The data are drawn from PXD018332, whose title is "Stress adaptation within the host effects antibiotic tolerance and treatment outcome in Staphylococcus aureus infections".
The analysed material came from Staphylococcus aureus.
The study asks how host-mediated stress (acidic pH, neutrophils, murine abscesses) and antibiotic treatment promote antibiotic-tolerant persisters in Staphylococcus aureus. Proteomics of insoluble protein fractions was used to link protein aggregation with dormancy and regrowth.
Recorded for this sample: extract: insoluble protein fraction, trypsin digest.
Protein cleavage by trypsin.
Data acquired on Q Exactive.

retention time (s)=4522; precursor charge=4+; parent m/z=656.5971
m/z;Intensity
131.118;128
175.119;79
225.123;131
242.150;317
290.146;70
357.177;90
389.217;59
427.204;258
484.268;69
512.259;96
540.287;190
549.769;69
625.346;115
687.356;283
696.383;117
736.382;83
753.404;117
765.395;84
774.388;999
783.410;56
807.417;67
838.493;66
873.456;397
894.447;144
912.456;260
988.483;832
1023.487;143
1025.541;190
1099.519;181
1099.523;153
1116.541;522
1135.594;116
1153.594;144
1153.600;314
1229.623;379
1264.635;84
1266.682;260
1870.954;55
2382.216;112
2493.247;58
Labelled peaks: [(175.12, "y1 +R"), (290.15, "y2 +D"), (427.20, "y3 +H"), (540.29, "y4 +I"), (687.36, "y5 +F"), (774.39, "y6 +S"), (873.46, "y7 +V"), (988.48, "y8 +D"), (1116.54, "y9 +Q"), (1229.62, "y10 +L"), (1870.95, "y16"), (2382.22, "y20"), (242.15, "b2 +IQ"), (389.22, "b3 +F"), (753.40, "b6 +LNH"), (1153.60, "b10"), (1266.68, "b11 +L"), (1099.52, "y9-NH3"), (549.77, "y9-H2O(2+)"), (2493.25, "y21-NH3"), (225.12, "b2-NH3"), (736.38, "b6-NH3"), (1135.59, "b10-H2O"), (357.18, "int. LQD"), (512.26, "int. FLNH")]
Possible peptides:
#1 IQFLNHLASELQLQDVSFIHDR (0.99)
Modified residues: none | Elemental formula: C118H183N33O35 | Calculated mass: 2622.3554 Da | Matched intensity: 77% | Measured neutral mass: 2622.359 Da | Order not fixed by the main ion series: I1-Q2, L4-H6, L7-E10